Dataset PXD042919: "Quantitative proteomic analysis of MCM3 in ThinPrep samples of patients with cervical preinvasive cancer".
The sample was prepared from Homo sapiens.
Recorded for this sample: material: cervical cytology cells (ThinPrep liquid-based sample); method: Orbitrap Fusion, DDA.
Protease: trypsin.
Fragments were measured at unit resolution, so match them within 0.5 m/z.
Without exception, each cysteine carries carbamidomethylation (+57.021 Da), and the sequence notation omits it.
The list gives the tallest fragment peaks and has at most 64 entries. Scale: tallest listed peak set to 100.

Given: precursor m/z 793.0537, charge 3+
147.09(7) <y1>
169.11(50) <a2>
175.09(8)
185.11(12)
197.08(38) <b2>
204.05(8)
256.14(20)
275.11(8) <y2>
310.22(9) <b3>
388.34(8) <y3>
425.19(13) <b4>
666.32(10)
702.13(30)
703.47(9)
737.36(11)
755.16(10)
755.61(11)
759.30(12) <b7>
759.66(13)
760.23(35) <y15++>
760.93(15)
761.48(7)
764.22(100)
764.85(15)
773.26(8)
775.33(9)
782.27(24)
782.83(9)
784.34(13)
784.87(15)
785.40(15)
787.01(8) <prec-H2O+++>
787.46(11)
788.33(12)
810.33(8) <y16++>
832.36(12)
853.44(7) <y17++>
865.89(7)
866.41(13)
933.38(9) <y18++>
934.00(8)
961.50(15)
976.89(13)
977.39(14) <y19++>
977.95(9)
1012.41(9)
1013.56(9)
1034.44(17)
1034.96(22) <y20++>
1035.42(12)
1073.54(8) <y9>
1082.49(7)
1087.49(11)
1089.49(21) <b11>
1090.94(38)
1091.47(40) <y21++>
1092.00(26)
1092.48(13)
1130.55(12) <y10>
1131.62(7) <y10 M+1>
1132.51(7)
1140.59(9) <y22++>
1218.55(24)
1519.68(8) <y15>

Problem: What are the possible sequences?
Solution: PVLDSCSVSGSSAGSSCHTILKK, probability 99%

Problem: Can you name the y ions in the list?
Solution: y1, y2, y3, y9, y10, y15, y16, y17, y18, y19, y20, y21 and y22.